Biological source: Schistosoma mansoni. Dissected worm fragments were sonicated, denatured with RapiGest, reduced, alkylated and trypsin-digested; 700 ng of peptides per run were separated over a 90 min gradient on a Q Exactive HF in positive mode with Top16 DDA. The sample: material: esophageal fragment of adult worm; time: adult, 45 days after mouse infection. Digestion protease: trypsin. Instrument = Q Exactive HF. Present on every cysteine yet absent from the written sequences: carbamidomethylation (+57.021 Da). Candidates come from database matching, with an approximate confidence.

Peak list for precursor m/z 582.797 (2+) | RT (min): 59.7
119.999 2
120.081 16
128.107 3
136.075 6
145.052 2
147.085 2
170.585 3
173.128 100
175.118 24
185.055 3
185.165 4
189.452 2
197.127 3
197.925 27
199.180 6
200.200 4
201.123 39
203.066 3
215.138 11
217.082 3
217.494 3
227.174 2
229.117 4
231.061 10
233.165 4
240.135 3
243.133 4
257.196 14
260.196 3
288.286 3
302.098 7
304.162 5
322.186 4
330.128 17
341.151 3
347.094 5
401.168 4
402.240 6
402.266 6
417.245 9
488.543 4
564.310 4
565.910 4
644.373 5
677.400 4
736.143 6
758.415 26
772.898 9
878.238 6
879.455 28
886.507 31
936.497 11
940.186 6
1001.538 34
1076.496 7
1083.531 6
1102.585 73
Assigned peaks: 175.118 y1 +R; 322.186 y2 +F; 564.310 y4 +IE; 677.400 y5 +I; 879.455 y7 +DS; 401.168 b4; 120.081 imm(F)
Likeliest peptide: ADVDSIIEFR, probable, 90%
Modified residues: none; Formula: C51H81N13O18; Calculated monoisotopic mass: 1163.5823 Da; Intensity explained: 13%; Backbone bonds with an ion: 6 of 9; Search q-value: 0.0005; Protein: HECT-type E3 ubiquitin transferase (G4VLH9); Position in protein: 84-93; Taxon: Schistosoma mansoni